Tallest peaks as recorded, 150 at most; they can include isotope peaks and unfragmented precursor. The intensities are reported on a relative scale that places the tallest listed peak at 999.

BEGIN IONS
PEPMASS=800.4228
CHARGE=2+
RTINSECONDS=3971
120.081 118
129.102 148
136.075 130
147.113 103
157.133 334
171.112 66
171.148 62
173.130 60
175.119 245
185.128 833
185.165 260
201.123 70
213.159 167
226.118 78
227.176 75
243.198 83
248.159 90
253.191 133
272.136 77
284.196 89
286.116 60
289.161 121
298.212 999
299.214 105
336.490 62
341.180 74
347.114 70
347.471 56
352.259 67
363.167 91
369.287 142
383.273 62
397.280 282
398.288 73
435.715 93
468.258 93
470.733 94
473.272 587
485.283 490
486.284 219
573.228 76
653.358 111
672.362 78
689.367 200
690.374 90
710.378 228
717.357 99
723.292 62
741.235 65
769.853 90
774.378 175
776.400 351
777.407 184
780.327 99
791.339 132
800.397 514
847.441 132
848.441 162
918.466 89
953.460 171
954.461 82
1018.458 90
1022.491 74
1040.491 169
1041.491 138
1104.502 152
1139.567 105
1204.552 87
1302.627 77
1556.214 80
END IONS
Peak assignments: 147.113 is y1+; 248.159 is y2+; 473.272 is y4+; 717.357 is y6+; 774.378 is y7+; 1104.502 is y11+; 1302.627 is y13+; 185.128 is b2+; 298.212 is b3+; 397.280 is b4+; 129.102 is y1-H2O+; 653.358 is y6-CH4SO+; 710.378 is y7-CH4SO+; 1139.567 is y12-CH4SO+; 157.133 is a2+; 369.287 is a4+; 299.214 is b3+ 13C; 398.288 is b4+ 13C
Likeliest peptide: AILVVSGADGPM[Oxidation]PQTK - 98%
Modified residues: oxidation on M12
Molecular formula: C69H118N18O23S
Precursor mass error: -1.7 ppm
Neutral mass: 1598.831 Da
Peptide ends: one end was not made by the enzyme
Order taken from the database: A1-I2, S6-D9, P11-M12, P13-Q14

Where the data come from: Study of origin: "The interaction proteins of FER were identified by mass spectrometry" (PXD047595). Sample species: Arabidopsis thaliana. Digestion: trypsin. Fragment spectra were generated by HCD and measured on Q Exactive Plus.